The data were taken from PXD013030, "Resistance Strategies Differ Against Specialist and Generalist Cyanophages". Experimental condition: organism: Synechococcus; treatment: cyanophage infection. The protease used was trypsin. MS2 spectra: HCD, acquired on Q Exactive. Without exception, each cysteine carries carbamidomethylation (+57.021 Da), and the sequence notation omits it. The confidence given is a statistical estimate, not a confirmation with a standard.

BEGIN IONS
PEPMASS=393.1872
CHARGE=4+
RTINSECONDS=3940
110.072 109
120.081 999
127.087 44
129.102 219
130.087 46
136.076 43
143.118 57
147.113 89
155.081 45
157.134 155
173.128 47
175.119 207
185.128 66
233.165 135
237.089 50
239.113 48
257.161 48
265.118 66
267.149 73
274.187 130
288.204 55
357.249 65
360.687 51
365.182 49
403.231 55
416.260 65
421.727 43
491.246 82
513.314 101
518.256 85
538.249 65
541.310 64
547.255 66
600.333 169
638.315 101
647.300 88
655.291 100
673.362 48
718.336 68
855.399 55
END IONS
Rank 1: FLSEHTHAEDEVR (0.99)
Calculated mass: 1568.7219 Da | Intensity explained: 54% | Bonds covered: 9 of 12 | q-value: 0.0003 | Neutral mass: 1568.720 Da | Residues the ladder does not order: F1-L2, S3-E4, H5-T6
Peak assignments:
ion	m/z
immonium F	120.081
y1	175.119
a2	233.165
y2	274.187
immonium H	110.072
y11^2	655.291
y5	647.300
y4	518.256
y6	718.336
y9^2	547.255
y9-18^2	538.249
y7	855.399
y3	403.231
y2-17	257.161
HT internal	239.113